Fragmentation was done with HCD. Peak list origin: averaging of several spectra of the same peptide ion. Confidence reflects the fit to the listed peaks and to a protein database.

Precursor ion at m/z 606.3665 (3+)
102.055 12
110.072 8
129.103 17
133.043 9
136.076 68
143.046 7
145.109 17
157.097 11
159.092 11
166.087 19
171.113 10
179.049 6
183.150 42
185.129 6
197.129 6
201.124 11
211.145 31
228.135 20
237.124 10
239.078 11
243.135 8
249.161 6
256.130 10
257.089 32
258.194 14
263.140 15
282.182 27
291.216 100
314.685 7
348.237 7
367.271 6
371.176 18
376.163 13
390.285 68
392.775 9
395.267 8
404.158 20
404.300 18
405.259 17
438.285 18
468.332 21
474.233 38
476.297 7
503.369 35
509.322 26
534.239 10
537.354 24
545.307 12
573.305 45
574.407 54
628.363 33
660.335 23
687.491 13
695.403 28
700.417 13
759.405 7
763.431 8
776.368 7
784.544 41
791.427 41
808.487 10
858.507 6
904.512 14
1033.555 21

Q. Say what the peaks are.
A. 102.055 E immonium, 133.043 C(cam) immonium, 136.076 Y immonium, 145.109 whole tag, 183.150 internal PL-28, 185.129 internal LA, 211.145 internal PL, 243.135 internal LE, 258.194 b1, 282.182 internal PLA, 291.216 y1, 371.176 internal PLC[Carbamidomethyl], 390.285 y2, 392.775 y6(2+), 395.267 internal PLAI, 468.332 b3, 503.369 y3, 534.239 internal PLC[Carbamidomethyl]Y, 574.407 y4, 628.363 b4, 687.491 y5, 763.431 a5, 776.368 internal PLC[Carbamidomethyl]YLE, 784.544 y6, 791.427 b5, 904.512 b6, 1033.555 b7

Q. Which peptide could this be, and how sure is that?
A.
- [iTRAQ4plex]-IPLC[Carbamidomethyl]YLEPLAIVK[iTRAQ4plex] | 0.99

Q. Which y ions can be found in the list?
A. y1, y2, y3, y4, y5 and y6.